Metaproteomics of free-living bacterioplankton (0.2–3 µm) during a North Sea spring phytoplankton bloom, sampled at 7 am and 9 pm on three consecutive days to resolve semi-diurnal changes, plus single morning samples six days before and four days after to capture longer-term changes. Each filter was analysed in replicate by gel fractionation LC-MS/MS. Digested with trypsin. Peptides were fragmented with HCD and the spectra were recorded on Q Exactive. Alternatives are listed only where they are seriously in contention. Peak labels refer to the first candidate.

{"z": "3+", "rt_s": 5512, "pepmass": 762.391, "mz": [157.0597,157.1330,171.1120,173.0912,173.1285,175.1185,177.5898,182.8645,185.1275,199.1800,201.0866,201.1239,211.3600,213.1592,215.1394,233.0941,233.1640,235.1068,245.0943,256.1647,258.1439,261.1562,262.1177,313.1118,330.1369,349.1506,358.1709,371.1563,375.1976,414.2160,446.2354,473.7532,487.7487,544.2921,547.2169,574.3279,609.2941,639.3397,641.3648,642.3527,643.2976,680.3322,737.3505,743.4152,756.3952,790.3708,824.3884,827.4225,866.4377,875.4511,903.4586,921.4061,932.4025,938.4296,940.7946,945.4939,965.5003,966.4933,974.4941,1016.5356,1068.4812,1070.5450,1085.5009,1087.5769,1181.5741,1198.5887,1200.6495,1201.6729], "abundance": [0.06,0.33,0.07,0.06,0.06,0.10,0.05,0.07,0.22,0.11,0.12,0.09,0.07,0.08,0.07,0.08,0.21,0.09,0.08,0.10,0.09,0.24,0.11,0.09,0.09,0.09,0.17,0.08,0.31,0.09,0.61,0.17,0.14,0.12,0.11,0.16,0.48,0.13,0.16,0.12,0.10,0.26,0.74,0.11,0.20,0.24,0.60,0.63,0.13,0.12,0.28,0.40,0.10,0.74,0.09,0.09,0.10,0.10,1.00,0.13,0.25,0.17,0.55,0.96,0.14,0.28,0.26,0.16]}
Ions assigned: 261.1562: y2 | 375.1976: y3 | 446.2354: y4 | 609.2941: y5 | 680.3322: y6 | 737.3505: y7 | 824.3884: y8 | 938.4296: y9 | 1085.5009: y10 | 1198.5887: y11 | 185.1275: b2 | 256.1647: b3 | 642.3527: b6 | 756.3952: b7 | 827.4225: b8 | 414.2160: b8^2 | 974.4941: b9 | 487.7487: b9^2 | 1087.5769: b10 | 544.2921: b10^2 | 1200.6495: b11 | 358.1709: y3-17 | 921.4061: y9-17 | 1068.4812: y10-17 | 1181.5741: y11-17 | 1070.5450: b10-17 | 157.1330: a2 | 173.0912: int AE-28 | 201.0866: int AE | 235.1068: int AY | 258.1439: int EK | 262.1177: int FN | 349.1506: int FNS
Interpretation: AIAEEKNAFILFNSGAYANNK - secure
Chemical formula: C103H157N27O32 | Bond coverage: 16 of 20 | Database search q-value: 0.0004 | Neutral mass: 2284.151 Da | Residues whose order the peaks leave open: A1-I2, E4-K6, N20-K21